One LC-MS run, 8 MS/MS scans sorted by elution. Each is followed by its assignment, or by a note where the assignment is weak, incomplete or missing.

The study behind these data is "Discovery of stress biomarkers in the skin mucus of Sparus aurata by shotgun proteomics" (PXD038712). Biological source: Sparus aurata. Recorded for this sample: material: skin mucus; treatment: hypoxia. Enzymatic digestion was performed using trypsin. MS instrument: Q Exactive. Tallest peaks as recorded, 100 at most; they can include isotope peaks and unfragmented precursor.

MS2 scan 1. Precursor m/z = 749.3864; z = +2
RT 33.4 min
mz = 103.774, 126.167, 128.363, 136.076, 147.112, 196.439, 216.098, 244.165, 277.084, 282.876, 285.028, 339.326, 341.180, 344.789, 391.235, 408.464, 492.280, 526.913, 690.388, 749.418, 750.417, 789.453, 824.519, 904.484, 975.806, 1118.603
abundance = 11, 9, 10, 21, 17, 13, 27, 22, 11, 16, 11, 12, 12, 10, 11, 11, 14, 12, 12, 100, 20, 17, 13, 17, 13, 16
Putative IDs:
#1 TNYTLDVTTGQRK selected as M+1 - high
Explained intensity: 24%; Bond coverage: 5 of 12; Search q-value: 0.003; Order taken from the database: T1-N2, Y3-L5, T8-R12
What each peak is: 136.076 imm(Y), 147.112 y1, 216.098 b2, 690.388 y6, 789.453 y7, 904.484 y8

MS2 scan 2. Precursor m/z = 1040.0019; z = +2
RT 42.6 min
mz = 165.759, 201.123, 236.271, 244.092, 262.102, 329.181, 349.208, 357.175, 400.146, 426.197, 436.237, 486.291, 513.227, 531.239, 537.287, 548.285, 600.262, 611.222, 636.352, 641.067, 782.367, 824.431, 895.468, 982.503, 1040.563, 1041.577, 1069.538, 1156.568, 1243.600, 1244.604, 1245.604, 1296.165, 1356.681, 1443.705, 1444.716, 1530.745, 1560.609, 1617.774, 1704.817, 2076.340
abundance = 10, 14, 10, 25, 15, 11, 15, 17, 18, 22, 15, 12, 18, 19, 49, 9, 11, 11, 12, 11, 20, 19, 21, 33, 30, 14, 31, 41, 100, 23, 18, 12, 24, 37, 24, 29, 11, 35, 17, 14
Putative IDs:
#1 SSSLSSSSLSSSSASTVTSTTK - high
Explained intensity: 72%; Bond coverage: 16 of 21; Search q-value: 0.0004; Order taken from the database: S15-T16, T20-K22
What each peak is: 201.123 int. SL, 244.092 b3-H2O, 262.102 b3, 349.208 y3, 357.175 b4-H2O, 436.237 y4, 531.239 b6-H2O, 537.287 y5, 636.352 y6, 824.431 y8, 895.468 y9, 982.503 y10, 1069.538 y11, 1156.568 y12, 1243.600 y13, 1244.604 y13 isotope, 1245.604 y13 2nd isotope, 1356.681 y14, 1443.705 y15, 1444.716 y15 isotope, 1530.745 y16, 1617.774 y17, 1704.817 y18

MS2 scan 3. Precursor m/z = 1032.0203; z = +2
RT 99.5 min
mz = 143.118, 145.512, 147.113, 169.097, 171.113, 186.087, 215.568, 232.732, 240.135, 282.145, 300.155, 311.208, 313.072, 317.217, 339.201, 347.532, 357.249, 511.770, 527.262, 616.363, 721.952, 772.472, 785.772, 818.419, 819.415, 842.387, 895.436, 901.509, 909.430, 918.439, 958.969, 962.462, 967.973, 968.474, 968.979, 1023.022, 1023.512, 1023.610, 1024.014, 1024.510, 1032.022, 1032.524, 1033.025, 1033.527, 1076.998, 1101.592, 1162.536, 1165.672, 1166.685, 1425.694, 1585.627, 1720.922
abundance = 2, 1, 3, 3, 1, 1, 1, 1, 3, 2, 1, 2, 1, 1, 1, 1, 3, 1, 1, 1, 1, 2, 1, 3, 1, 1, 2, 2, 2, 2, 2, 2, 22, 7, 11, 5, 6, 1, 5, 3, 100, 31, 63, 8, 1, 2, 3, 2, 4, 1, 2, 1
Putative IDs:
#1 ANLEAQIAEAEERGELAVK with a sodium ion in place of a proton (+21.982 Da) (unlocalised) - low
What each peak is: 147.113 y1, 186.087 b2, 282.145 b3-NH3, 300.155 int. GEL, 317.217 y3, 616.363 y6, 772.472 y7, 901.509 y8, 909.430 b17++, 958.969 b18++, 962.462 b9, 1023.022 prec-H2O++, 1032.022 prec++, 1032.524 prec++ isotope, 1033.025 prec++ 2nd isotope, 1033.527 prec++ 3rd isotope, 1101.592 y10, 1162.536 b11

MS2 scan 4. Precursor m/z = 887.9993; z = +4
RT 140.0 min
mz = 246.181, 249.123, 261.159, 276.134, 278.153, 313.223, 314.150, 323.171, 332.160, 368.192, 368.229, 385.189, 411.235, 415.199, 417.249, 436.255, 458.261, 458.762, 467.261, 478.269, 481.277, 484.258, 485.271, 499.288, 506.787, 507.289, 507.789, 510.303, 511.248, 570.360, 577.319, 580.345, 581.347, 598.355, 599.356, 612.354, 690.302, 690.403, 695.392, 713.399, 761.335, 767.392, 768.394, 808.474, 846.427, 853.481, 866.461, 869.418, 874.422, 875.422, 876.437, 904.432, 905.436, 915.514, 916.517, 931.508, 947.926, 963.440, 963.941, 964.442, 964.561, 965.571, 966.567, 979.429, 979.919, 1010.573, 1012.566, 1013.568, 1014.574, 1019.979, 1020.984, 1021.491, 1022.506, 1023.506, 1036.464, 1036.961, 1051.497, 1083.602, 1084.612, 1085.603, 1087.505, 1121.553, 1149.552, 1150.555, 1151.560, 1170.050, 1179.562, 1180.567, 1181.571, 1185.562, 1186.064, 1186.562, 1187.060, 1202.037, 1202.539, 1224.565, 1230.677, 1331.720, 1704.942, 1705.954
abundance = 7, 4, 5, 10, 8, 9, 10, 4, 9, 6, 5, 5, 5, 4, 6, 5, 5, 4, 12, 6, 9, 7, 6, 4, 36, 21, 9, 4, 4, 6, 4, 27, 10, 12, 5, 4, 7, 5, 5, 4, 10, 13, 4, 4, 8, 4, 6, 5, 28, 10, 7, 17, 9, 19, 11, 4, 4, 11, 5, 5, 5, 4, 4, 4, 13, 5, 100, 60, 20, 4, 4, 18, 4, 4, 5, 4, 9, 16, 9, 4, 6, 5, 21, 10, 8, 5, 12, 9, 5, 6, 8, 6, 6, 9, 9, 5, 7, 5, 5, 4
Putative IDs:
#1 IGGIGTVPVGR[+0.9840]VETGVLKPGMVVTFAPPQLTTEVK - very low
What each peak is: 246.181 y2, 323.171 int. PPQ, 385.189 int. PGMV, 411.235 int. PVGR[+0.9840], 436.255 int. PPQL, 458.261 y8++, 458.762 y8++ isotope, 481.277 b6-H2O, 484.258 int. PGMVV, 499.288 b6, 506.787 y9++, 507.289 y9++ isotope, 507.789 y9++ 2nd isotope, 510.303 int. PVGR[+0.9840]V, 570.360 a7, 577.319 y5, 580.345 b7-H2O, 581.347 b7-H2O isotope, 598.355 b7, 599.356 b7 isotope, 690.403 y6, 915.514 y8, 916.517 y8 isotope, 1010.573 b21++, 1012.566 y9, 1013.568 y9 isotope, 1014.574 y9 2nd isotope, 1083.602 y10, 1084.612 y10 isotope, 1230.677 y11, 1331.720 y12

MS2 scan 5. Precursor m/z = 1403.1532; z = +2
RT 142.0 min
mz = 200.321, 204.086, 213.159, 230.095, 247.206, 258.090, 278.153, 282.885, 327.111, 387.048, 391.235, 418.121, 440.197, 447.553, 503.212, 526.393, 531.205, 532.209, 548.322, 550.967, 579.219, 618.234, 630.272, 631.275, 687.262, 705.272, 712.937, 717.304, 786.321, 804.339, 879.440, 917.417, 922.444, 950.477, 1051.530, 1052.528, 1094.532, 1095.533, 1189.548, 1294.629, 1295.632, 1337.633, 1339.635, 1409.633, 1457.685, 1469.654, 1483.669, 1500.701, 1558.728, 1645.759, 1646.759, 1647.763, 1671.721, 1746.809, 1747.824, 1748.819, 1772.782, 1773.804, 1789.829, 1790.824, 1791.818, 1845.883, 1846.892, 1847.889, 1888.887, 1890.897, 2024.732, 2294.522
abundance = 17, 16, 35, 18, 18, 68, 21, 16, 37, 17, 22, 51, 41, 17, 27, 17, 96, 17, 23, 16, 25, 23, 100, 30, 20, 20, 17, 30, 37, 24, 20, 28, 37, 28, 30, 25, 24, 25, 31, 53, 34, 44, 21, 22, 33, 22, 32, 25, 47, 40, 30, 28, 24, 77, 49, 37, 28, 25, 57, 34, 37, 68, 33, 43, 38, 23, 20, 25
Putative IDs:
#1 LVSSPC[+57.0215]C[+57.0215]IVTSTYGWTANMER[+0.9840]IMK - low
What each peak is: 213.159 b2, 278.153 y2, 391.235 y3, 418.121 int. PC[+57.0215]C[+57.0215], 531.205 int. PC[+57.0215]C[+57.0215]I, 532.209 int. PC[+57.0215]C[+57.0215]I isotope, 548.322 y4, 630.272 int. PC[+57.0215]C[+57.0215]IV, 631.275 int. PC[+57.0215]C[+57.0215]IV isotope, 786.321 b7-H2O, 804.339 b7, 917.417 b8, 922.444 y7, 1094.532 y9, 1095.533 y9 isotope, 1337.633 y11, 1483.669 y12-NH3, 1500.701 y12, 1772.782 y15-NH3, 1789.829 y15, 1790.824 y15 isotope, 1791.818 y15 2nd isotope, 1888.887 y16

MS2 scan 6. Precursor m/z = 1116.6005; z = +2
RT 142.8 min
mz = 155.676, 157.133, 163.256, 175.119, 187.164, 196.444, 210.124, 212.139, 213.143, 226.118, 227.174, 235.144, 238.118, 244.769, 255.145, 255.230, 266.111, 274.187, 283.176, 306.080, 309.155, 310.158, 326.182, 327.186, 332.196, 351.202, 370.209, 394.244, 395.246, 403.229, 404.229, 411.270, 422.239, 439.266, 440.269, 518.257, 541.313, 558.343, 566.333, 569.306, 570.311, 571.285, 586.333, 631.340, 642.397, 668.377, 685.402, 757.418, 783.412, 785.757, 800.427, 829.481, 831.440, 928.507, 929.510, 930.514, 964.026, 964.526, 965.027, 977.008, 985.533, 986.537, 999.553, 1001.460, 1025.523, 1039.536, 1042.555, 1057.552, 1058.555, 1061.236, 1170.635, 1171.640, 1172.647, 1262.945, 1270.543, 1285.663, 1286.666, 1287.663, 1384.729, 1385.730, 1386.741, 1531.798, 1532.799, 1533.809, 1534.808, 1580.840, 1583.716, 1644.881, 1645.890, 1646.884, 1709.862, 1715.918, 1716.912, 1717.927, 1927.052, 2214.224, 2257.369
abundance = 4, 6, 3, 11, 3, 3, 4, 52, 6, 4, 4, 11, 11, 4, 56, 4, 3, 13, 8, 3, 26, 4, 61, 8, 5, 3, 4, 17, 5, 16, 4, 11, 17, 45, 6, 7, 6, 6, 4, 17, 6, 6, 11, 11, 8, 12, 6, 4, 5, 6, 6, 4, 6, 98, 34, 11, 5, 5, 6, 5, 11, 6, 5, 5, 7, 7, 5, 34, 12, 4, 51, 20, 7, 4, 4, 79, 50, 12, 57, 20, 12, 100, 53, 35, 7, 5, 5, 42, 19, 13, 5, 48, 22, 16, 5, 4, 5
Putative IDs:
#1 YVPRAIFVDLEPTVIDEVR selected as M+1 - fairly high
Explained intensity: 61%; Bond coverage: 13 of 18; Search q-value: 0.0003; Order taken from the database: Y1-R4, P12-V14
What each peak is: 175.119 y1, 235.144 a2, 274.187 y2, 332.196 a3, 403.229 y3, 404.229 y3 isotope, 518.257 y4, 631.340 y5, 928.507 y8, 929.510 y8 isotope, 930.514 y8 2nd isotope, 1039.536 y9-H2O, 1057.552 y9, 1058.555 y9 isotope, 1170.635 y10, 1171.640 y10 isotope, 1172.647 y10 2nd isotope, 1285.663 y11, 1286.666 y11 isotope, 1287.663 y11 2nd isotope, 1384.729 y12, 1385.730 y12 isotope, 1386.741 y12 2nd isotope, 1531.798 y13, 1532.799 y13 isotope, 1533.809 y13 2nd isotope, 1534.808 y13 3rd isotope, 1644.881 y14, 1645.890 y14 isotope, 1646.884 y14 2nd isotope, 1715.918 y15, 1716.912 y15 isotope, 1717.927 y15 2nd isotope

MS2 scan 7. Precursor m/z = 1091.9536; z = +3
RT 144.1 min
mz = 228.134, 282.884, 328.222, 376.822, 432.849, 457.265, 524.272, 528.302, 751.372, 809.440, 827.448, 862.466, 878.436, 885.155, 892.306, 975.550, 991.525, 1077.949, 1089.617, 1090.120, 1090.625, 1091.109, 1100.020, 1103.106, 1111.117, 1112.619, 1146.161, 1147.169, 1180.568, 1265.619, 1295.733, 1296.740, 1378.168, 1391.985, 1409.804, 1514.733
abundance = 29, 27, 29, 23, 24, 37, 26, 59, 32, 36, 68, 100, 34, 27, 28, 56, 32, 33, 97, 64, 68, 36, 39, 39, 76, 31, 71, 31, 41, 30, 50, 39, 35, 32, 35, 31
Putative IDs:
#1 TLLEALDAILPPSRPTDKPLRLPLQ[+0.9840]DVYK - low
#2 TLLEALDAILPPSRPTDKPLRLPLQDVYK selected as M+1 - very low
The extra dalton could be deamidation or an isotope peak.
What each peak is under the best match: 328.222 b3, 457.265 b4, 524.272 y4, 528.302 b5, 809.440 b8-H2O, 827.448 b8, 1111.117 y19++

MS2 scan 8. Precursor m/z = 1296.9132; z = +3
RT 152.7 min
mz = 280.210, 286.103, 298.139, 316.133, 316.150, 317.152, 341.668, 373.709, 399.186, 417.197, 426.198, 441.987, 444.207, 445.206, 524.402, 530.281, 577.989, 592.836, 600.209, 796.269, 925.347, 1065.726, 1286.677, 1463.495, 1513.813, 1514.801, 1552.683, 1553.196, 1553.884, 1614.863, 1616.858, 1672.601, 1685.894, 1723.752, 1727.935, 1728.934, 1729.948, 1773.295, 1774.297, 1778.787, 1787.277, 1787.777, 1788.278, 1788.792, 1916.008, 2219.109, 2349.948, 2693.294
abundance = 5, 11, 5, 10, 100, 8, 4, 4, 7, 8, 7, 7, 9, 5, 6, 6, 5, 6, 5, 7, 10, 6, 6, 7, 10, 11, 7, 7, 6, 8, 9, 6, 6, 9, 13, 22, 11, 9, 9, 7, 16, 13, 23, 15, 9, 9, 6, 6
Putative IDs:
#1 DSTLIMQLLRDNLTLWTSDSC[+57.0215]QADGEDSEQQPAE + a sodium ion in place of a proton (+21.982 Da) (site open) - low
What each peak is: 286.103 b3-H2O, 298.139 y3-H2O, 316.150 y3, 317.152 y3 isotope, 399.186 b4-H2O, 417.197 b4, 426.198 y4-H2O, 444.207 y4, 445.206 y4 isotope, 530.281 b5, 925.347 y8, 1286.677 b11, 1513.813 b13, 1614.863 b14, 1672.601 y15, 1727.935 b15, 1728.934 b15 isotope, 1729.948 b15 2nd isotope, 1778.787 b31-NH3++, 1787.277 b31++, 1787.777 b31++ isotope, 1788.278 b31++ 2nd isotope, 1788.792 b31++ 3rd isotope